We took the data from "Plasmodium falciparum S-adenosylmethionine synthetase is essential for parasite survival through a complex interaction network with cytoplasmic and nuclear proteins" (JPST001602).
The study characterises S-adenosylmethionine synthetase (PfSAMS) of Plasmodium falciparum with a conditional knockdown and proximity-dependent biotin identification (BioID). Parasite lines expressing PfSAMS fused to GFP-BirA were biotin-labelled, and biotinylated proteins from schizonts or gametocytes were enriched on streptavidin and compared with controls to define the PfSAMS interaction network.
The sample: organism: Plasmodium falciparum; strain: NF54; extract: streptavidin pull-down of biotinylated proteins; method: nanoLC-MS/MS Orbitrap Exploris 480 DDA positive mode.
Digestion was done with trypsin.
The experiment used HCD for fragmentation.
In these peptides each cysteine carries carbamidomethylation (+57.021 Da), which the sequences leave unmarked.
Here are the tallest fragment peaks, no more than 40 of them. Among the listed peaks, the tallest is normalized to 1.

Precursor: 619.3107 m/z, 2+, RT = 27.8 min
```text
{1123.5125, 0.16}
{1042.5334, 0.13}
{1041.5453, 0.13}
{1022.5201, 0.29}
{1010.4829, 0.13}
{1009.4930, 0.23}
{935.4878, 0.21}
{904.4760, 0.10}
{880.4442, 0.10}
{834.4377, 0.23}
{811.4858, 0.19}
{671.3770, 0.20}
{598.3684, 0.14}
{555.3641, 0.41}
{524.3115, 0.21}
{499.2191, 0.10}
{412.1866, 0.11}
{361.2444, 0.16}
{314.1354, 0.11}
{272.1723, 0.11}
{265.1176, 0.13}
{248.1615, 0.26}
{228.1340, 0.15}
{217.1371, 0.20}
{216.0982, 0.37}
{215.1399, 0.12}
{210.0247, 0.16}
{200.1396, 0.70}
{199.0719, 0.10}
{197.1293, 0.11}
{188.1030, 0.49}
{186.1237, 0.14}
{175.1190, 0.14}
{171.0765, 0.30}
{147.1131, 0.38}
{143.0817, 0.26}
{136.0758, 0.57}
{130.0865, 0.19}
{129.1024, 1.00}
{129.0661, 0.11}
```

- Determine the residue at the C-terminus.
  K, that is, lysine.

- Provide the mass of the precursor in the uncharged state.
  From (m/z − 1.00728) × 2 we get 1236.607 Da.

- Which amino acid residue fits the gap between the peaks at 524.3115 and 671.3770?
  They sit 147.0655 apart, and that matches phenylalanine (F) (residue mass 147.0684).

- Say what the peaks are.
  147.1131,y1
248.1615,y2
361.2444,y3
524.3115,y4
671.3770,y5
834.4377,y6
935.4878,y7
1022.5201,y8
216.0982,b2
129.1024,y1-H2O
130.0865,y1-NH3
199.0719,b2-NH3
188.1030,a2
412.1866,int TYF
499.2191,int STYF
136.0758,Y immonium

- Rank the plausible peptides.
  1. NTSTYFYLTK [99%]

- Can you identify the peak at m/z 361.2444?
  You are looking at y3 at m/z 361.2444, which corresponds to the last 3 residues (LTK), charge 1+.

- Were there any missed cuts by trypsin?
  Count: 0.

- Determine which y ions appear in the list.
  y1, y2, y3, y4, y5, y6, y7 and y8.

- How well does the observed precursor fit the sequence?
  Referenced to the computed m/z of 619.3086, the error is +3.4 ppm.